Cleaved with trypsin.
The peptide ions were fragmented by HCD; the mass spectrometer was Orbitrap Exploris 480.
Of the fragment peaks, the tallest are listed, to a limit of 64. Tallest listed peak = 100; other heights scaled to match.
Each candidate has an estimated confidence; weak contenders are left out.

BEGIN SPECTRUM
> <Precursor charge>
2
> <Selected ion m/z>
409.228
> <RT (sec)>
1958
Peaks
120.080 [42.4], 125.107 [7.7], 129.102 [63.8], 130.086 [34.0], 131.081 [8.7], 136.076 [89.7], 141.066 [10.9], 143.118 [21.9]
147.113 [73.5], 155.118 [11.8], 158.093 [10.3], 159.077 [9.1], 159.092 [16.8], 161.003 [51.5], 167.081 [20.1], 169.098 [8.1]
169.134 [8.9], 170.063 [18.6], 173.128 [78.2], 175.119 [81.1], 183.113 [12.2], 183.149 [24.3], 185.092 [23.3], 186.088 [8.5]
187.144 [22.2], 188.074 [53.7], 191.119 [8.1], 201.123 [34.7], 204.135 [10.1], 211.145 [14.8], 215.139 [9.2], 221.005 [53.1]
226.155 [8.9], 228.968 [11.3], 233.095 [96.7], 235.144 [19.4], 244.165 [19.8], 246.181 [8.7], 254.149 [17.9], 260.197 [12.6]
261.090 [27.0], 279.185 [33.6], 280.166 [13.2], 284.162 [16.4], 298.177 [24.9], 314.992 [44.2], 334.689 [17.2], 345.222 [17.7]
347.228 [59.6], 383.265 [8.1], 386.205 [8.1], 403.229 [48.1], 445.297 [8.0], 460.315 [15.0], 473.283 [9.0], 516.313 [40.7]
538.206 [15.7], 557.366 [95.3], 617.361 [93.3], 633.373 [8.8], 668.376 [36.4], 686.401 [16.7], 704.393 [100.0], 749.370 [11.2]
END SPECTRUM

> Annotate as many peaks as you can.
- 147.113: y1 +K
- 260.197: y2 +L
- 347.228: y3 +S
- 460.315: y4 +I
- 557.366: y5 +P
- 279.185: y5 2+
- 686.401: y6 +E
- 261.090: b2 +ME
- 129.102: y1-H2O
- 130.086: y1-NH3
- 233.095: a2
- 280.166: int PIS-H2O
- 298.177: int PIS

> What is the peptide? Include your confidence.
MEPISLK (0.99)

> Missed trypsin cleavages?
Zero.

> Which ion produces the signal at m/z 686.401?
Assignment for m/z 686.401: y6, i.e. the last 6 residues (EPISLK), charge 1+.

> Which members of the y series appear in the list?
y1, y2, y3, y4, y5 and y6.